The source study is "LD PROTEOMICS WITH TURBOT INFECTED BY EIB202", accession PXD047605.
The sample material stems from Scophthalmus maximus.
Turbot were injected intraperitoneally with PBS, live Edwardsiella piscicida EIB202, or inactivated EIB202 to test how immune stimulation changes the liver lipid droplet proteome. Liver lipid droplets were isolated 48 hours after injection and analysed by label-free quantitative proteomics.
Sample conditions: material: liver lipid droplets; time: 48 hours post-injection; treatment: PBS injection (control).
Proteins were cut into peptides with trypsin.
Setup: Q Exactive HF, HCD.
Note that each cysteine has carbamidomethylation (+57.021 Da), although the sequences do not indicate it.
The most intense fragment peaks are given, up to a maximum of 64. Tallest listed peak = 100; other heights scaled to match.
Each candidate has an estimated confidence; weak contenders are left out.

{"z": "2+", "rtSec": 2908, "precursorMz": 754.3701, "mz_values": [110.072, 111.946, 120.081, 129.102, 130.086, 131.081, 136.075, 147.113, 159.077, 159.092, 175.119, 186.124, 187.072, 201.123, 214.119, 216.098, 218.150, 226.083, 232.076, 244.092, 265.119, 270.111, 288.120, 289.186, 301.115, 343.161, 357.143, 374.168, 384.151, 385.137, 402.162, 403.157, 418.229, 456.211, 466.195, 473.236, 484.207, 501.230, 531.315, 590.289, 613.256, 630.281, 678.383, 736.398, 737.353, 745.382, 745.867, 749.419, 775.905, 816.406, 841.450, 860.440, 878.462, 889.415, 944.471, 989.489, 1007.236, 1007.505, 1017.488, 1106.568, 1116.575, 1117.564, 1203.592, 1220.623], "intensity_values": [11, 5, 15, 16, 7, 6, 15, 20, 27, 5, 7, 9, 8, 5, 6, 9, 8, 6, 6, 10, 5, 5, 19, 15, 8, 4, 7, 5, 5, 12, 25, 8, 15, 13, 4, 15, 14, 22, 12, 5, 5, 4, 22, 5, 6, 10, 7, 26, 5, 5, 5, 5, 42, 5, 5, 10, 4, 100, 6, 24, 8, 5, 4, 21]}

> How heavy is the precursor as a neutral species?
By the relation M = (m/z − 1.00728) × 2, M is 1506.726 Da.

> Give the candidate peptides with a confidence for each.
TGENVEEAFLEAAK
Est. probability: 0.99
Alternative assignments: nothing close

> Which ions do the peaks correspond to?
m/z 147.113: y1
m/z 218.150: y2
m/z 289.186: y3
m/z 418.229: y4
m/z 531.315: y5
m/z 678.383: y6
m/z 749.419: y7
m/z 878.462: y8
m/z 1007.505: y9
m/z 1106.568: y10
m/z 1220.623: y11
m/z 159.077: b2
m/z 288.120: b3
m/z 402.162: b4
m/z 501.230: b5
m/z 129.102: y1-18
m/z 130.086: y1-17
m/z 201.123: y2-17
m/z 989.489: y9-18
m/z 1203.592: y11-17
m/z 270.111: b3-18
m/z 384.151: b4-18
m/z 385.137: b4-17
m/z 484.207: b5-17
m/z 131.081: a2
m/z 374.168: a4
m/z 473.236: a5
m/z 186.124: int(NV-28)
m/z 187.072: int(GE)
m/z 214.119: int(NV)
m/z 216.098: int(EN-28)
m/z 226.083: int(EN-18)
m/z 244.092: int(EN)
m/z 301.115: int(GEN)
m/z 343.161: int(ENV)
m/z 120.081: F immonium

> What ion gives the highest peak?
The signal at m/z 1007.505 corresponds to y9, namely the last 9 residues (EEAFLEAAK), charge 1+.

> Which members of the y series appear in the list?
y1, y2, y3, y4, y5, y6, y7, y8, y9, y10 and y11.

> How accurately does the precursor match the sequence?
The calculated m/z equals 754.3674; accordingly, the error equals +3.6 ppm.